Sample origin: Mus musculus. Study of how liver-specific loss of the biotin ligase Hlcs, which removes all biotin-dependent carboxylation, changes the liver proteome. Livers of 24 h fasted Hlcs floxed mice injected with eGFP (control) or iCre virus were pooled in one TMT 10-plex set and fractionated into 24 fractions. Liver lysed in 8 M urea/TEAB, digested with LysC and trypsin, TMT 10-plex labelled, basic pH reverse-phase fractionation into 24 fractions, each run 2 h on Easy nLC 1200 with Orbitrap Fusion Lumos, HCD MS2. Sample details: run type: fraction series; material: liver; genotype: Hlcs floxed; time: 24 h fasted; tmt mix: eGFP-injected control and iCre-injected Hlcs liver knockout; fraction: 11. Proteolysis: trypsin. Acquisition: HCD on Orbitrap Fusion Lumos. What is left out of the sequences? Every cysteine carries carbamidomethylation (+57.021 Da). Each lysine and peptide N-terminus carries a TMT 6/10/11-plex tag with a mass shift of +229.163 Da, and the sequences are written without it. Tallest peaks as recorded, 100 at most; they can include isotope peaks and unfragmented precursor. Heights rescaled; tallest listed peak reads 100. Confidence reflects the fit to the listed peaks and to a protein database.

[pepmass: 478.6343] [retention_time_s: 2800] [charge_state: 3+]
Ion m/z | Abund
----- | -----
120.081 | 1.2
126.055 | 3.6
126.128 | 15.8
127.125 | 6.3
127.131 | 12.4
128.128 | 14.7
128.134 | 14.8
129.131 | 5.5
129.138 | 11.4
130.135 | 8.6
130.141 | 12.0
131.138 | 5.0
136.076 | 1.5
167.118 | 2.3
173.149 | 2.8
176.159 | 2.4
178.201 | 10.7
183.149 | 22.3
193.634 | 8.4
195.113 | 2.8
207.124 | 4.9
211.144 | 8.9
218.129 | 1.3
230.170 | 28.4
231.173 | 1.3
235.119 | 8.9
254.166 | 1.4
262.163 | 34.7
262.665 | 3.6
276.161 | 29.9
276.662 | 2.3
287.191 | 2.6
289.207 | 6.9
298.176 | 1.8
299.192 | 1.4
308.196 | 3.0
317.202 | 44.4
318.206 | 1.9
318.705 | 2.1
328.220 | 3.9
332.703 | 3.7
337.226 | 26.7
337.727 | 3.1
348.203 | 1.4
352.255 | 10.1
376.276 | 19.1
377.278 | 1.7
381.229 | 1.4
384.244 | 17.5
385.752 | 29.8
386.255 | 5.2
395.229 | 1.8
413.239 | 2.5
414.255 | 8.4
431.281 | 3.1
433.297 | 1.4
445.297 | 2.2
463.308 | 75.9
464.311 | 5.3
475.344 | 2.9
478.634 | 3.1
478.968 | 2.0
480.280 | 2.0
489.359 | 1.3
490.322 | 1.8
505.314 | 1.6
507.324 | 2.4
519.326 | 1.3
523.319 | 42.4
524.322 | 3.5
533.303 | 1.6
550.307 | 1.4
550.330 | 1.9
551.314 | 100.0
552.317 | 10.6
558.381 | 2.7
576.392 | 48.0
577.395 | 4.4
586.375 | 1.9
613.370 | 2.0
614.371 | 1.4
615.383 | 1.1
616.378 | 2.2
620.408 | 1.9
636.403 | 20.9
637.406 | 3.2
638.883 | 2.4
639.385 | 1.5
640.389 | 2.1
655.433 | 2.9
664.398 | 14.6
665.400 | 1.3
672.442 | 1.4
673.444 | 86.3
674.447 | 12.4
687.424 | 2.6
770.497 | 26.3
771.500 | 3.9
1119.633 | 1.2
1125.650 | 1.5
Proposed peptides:
* SPHLPPLSK: 0.99
Modified residues: only the fixed ones | Elemental formula: C61[13C]8H114N14[15N]2O16 | Monoisotopic mass: 1432.8808 Da | Matched intensity: 85% | Bonds covered: 8 of 8 | Protein: OCIA domain-containing protein 2 (Ociad2, Q9D8W7) | Protein's organism: Mus musculus | Order taken from the database: none
Assignments: y1 +K (376.276); y2 +S (463.308); y3 +L (576.392); y4 +P (673.444); y4²⁺ (337.226); y5 +P (770.497); y5²⁺ (385.752); b1 +S (317.202); b2 +P (414.255); b3 +H (551.314); b3²⁺ (276.161); b4 +L (664.398); b4²⁺ (332.703); b5²⁺ +P (381.229); y2-H2O (445.297); y3-H2O (558.381); y4-H2O (655.433); y4-H2O²⁺ (328.220); b3-H2O (533.303); a1 (289.207); a3 (523.319); a4 (636.403); parent³⁺ (478.634); internal PP-CO (167.118); internal LP-CO (183.149); internal PP (195.113); internal PH-CO (207.124); internal LP (211.144); internal PH (235.119); internal PLS (298.176); internal LPP (308.196); internal PHL (348.203); internal PPLS (395.229); whole tag (230.170); tag reporter (126.128); tag reporter (127.125); tag reporter (127.131); tag reporter (128.128); tag reporter (128.134); tag reporter (129.131); tag reporter (129.138); tag reporter (130.135); tag reporter (130.141); tag reporter (131.138); whole tag 13C (231.173); b3²⁺ 13C (276.662); b1 13C (318.206); y4²⁺ 13C (337.727); y1 13C (377.278); y5²⁺ 13C (386.255); y2 13C (464.311); parent³⁺ 13C (478.968); a3 13C (524.322); b3 13C (552.317); y3 13C (577.395); a4 13C (637.406); b4 13C (665.400); y4 13C (674.447); y5 13C (771.500)